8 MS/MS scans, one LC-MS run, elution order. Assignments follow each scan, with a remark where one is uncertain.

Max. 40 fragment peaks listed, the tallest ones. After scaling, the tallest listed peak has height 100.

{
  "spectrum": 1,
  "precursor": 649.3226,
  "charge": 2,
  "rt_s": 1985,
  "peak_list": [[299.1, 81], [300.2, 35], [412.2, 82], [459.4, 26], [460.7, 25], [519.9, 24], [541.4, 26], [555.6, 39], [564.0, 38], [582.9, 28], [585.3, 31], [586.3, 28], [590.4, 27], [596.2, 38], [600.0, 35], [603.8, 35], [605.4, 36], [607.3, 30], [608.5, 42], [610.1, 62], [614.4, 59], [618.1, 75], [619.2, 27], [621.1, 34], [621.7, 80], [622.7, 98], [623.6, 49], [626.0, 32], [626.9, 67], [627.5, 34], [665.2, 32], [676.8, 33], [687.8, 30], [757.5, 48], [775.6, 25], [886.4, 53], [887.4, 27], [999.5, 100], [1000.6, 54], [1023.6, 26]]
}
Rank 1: [+57.0215]-LQLEETDHQK (confidence 70%)
Peak identities: [(299.1, "b2+"), (412.2, "y3+ or b3+"), (541.4, "b4+"), (757.5, "y6+"), (886.4, "y7+"), (887.4, "y7+ isotope"), (999.5, "y8+"), (1000.6, "y8+ isotope"), (1023.6, "b8+")]

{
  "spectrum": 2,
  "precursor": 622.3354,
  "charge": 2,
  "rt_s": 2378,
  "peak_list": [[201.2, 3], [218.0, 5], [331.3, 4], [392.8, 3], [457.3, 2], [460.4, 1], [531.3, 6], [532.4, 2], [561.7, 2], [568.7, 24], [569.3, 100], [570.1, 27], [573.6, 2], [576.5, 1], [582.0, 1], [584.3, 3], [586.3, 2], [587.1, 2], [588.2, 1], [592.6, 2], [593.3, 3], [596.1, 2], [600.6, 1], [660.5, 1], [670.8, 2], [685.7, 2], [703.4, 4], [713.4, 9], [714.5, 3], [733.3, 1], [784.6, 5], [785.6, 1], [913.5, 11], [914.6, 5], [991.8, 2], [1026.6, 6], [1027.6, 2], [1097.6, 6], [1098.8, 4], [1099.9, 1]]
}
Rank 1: [+57.0215]-RQELEAELAK (confidence 60%) or RQE[+57.0215]LEAELAK (confidence 15%)
The peaks do not settle the modification site.
Peak identities under the best match: [(201.2, "y2-NH3+"), (218.0, "y2+"), (331.3, "y3+"), (392.8, "b6++"), (457.3, "b7++"), (531.3, "y5+"), (532.4, "y5+ isotope"), (584.3, "b4+"), (713.4, "b5+"), (714.5, "b5+ isotope"), (784.6, "b6+"), (785.6, "b6+ isotope"), (913.5, "b7+"), (914.6, "b7+ isotope"), (1026.6, "b8+"), (1027.6, "b8+ isotope"), (1097.6, "b9+"), (1098.8, "b9+ isotope")]

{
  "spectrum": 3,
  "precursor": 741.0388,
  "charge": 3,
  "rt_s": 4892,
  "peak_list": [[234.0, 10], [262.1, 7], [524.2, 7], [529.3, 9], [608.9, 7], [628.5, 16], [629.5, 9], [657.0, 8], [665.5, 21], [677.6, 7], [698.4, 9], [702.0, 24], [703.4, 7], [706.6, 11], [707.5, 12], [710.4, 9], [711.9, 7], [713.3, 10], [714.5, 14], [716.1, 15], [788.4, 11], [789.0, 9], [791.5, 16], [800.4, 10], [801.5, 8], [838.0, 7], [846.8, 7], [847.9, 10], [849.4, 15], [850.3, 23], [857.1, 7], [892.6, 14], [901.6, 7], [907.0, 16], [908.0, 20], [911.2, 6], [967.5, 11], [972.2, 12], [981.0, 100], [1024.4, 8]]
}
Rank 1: [+57.0215]-GFFDPNTHENLTYVQLLR (confidence 70%)
Peak identities: [(234.0, "a2+"), (262.1, "b2+"), (524.2, "b4+"), (529.3, "y4+"), (608.9, "b10++"), (628.5, "y5+"), (665.5, "b11++"), (703.4, "y17+++"), (716.1, "b12++"), (788.4, "b13-H2O++"), (791.5, "y6+"), (838.0, "b14-H2O++"), (846.8, "b14++"), (849.4, "y14++"), (892.6, "y7+"), (907.0, "y15++"), (911.2, "b15++"), (967.5, "b16++"), (1024.4, "b17++")]

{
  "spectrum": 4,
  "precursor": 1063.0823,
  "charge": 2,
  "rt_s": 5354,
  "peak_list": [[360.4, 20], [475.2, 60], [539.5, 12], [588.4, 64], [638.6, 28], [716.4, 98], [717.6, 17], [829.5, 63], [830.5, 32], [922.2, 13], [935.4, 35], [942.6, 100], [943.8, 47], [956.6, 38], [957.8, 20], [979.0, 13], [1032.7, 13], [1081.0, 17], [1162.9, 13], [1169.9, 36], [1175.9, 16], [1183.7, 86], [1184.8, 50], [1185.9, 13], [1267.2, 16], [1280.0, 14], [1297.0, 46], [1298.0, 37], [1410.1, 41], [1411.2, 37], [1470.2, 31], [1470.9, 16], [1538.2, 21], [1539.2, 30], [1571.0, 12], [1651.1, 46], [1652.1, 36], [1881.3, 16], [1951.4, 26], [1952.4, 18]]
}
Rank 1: [+57.0215]-ILTATVDNANILLQIDNAR (confidence 75%)
Peak identities: [(360.4, "y3+"), (475.2, "y4+"), (539.5, "b5-H2O+"), (588.4, "y5+"), (638.6, "b6-H2O+"), (716.4, "y6+"), (717.6, "y6+ isotope"), (829.5, "y7+"), (830.5, "y7+ isotope"), (942.6, "y8+"), (943.8, "y8+ isotope"), (956.6, "b9+"), (1169.9, "y10+"), (1183.7, "b11+"), (1184.8, "b11+ isotope"), (1280.0, "b12-NH3+"), (1297.0, "b12+"), (1298.0, "b12+ isotope"), (1410.1, "b13+"), (1411.2, "b13+ isotope"), (1470.2, "y13+"), (1538.2, "b14+"), (1651.1, "b15+"), (1652.1, "b15+ isotope"), (1951.4, "b18+"), (1952.4, "b18+ isotope")]

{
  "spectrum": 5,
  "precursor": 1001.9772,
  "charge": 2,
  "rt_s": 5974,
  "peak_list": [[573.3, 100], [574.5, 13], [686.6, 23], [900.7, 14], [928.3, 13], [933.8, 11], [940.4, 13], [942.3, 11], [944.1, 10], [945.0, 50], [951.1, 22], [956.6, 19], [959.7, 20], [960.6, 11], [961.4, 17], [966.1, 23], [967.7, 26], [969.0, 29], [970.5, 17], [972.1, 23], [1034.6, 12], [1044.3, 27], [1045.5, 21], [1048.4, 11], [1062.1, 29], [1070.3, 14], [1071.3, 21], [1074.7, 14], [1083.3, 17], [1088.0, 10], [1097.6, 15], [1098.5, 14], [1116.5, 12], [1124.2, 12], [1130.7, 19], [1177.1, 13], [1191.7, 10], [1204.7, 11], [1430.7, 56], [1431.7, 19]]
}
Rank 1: [+43.0058]-C[+57.0215]VEDPETGLC[+57.0215]LLPLTDK (confidence 35%)
Peak identities: [(573.3, "y5+"), (574.5, "y5+ isotope"), (686.6, "y6+"), (900.7, "y16++"), (959.7, "y8+"), (960.6, "y8+ isotope"), (1044.3, "b9+"), (1045.5, "b9+ isotope"), (1204.7, "b10+"), (1430.7, "b12+"), (1431.7, "b12+ isotope")]

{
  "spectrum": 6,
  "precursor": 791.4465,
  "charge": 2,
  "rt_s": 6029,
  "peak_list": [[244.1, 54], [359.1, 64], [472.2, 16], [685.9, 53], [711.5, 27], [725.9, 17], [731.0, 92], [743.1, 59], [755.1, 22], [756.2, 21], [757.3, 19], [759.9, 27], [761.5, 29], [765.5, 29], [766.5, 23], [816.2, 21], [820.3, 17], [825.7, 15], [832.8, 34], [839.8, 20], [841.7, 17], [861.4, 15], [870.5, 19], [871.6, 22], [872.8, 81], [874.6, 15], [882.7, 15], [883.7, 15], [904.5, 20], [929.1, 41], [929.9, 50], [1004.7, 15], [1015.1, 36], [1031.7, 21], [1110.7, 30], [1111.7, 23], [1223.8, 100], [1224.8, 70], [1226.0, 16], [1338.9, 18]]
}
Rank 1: [+43.0058]-LLEAQIATGGIIDPK (confidence 35%)
Peak identities: [(244.1, "y2+"), (359.1, "y3+"), (472.2, "y4+"), (711.5, "b6+"), (765.5, "b7-NH3+"), (871.6, "y9+"), (883.7, "b8+"), (1110.7, "b11+"), (1111.7, "b11+ isotope"), (1223.8, "b12+"), (1224.8, "b12+ isotope"), (1338.9, "b13+")]

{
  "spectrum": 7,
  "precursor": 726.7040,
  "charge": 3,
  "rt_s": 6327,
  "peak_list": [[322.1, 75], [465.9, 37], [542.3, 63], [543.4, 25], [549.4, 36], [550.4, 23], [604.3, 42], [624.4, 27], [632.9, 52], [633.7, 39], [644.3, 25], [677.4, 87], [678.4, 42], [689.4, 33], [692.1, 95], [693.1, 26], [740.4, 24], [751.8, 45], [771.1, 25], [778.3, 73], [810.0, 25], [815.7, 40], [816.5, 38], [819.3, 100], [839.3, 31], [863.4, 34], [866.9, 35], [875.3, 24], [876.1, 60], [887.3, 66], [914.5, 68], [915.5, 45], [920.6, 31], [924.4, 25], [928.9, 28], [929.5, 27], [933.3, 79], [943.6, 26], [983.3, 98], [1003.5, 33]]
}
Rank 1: [+43.0058]-GITNLC[+57.0215]VIGGDGSLTGANLFR (confidence 75%) or [+43.0058]-GITNLC[+57.0215]VIGGDGSLTGANIFR (confidence 10%)
I/L variants: identical fragment masses.
Peak identities under the best match: [(322.1, "y2+"), (542.3, "b5+"), (543.4, "b5+ isotope"), (549.4, "y4+"), (604.3, "y12++"), (632.9, "y13++"), (644.3, "b13++"), (677.4, "y6+"), (678.4, "y6+ isotope"), (689.4, "y14++"), (751.8, "b15++"), (771.1, "b16-H2O++"), (778.3, "y7+"), (810.0, "y16-H2O++"), (815.7, "b17++"), (819.3, "y16++"), (863.4, "b18-H2O++"), (875.3, "y17++"), (914.5, "b8+"), (915.5, "b8+ isotope"), (928.9, "b19++"), (983.3, "y19++")]

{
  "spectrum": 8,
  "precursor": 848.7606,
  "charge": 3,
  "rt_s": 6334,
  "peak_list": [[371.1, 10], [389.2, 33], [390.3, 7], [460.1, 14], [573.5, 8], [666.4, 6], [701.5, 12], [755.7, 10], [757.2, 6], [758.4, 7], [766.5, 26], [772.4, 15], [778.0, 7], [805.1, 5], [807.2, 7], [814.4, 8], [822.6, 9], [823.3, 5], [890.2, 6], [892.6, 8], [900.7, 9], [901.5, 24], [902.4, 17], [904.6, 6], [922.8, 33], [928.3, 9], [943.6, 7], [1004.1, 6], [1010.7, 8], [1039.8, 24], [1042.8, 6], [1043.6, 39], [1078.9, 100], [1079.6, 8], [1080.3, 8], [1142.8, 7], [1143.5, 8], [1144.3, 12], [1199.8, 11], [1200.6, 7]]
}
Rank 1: [+57.0215]-LEGDSTDLSDQIAELQAQIAELK (confidence 25%)
Peak identities: [(371.1, "y3-H2O+"), (389.2, "y3+"), (390.3, "y3+ isotope"), (460.1, "y4+"), (573.5, "y5+"), (666.4, "b12++"), (701.5, "y6+"), (766.5, "b14++"), (772.4, "y7+"), (814.4, "b15-H2O++ or b15-NH3++"), (900.7, "y8+"), (922.8, "b17++"), (1078.9, "b20++"), (1199.8, "b22++")]

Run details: Sample species: Homo sapiens. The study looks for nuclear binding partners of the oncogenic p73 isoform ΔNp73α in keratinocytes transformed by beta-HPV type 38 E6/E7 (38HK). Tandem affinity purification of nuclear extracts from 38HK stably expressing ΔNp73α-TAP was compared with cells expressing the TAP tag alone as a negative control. Experimental condition: strain: 38HK (HPV38 E6/E7-transformed keratinocytes); material: nuclear protein extract; extract: tandem affinity purification (IgG then calmodulin). The digestion used trypsin. Note that the data were acquired on LTQ Orbitrap Elite with CID fragmentation. Fragment m/z values are accurate only to about 0.5.